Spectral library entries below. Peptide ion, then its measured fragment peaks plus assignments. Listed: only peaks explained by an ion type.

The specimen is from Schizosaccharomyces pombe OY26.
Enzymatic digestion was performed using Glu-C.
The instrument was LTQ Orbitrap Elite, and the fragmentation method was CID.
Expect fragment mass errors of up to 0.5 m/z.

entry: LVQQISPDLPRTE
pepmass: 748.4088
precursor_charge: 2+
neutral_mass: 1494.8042
mass: [341.23,469.24,502.28,503.24,554.40,564.39,565.30,566.32,582.36,583.40,615.36,616.27,642.54,651.42,652.40,669.38,670.35,827.44,828.45,881.37,896.52,914.46,915.51,976.65,977.56,994.63,995.61,1027.55,1028.55,1155.62,1156.77,1283.67]
h: [4,9,68,11,5,4,8,3,21,5,22,7,11,8,8,13,3,79,21,5,3,100,35,4,6,27,13,20,9,7,4,2]
ann: ["b(3)","b(4)","y(4)","y(4) iso1","a(5)","b(5)-18","b(5)-17","b(5)-17 iso1","b(5)","b(5) iso1","y(5)","y(5) iso1","y(11)^2","b(6)-18","b(6)-17","b(6)","b(6) iso1","y(7)","y(7) iso1","b(8)","y(8)-18","y(8)","y(8) iso1","b(9)-18","b(9)-17","b(9)","b(9) iso1","y(9)","y(9) iso1","y(10)","y(10) iso1","y(11)"]
Estimated confidence: 99%

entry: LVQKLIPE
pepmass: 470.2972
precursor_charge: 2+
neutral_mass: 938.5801
mass: [185.11,213.14,245.10,341.23,358.22,364.25,413.77,582.46,599.46,695.56,696.49,710.42,727.51,728.53]
h: [12,11,70,4,4,3,4,7,7,100,7,4,41,2]
ann: ["a(2)","b(2)","y(2)","b(3)","y(3)","y(6)^2","y(7)^2","b(5)","y(5)","b(6)","b(6) iso1","y(6)-17","y(6)","y(6) iso1"]
Estimated confidence: 99%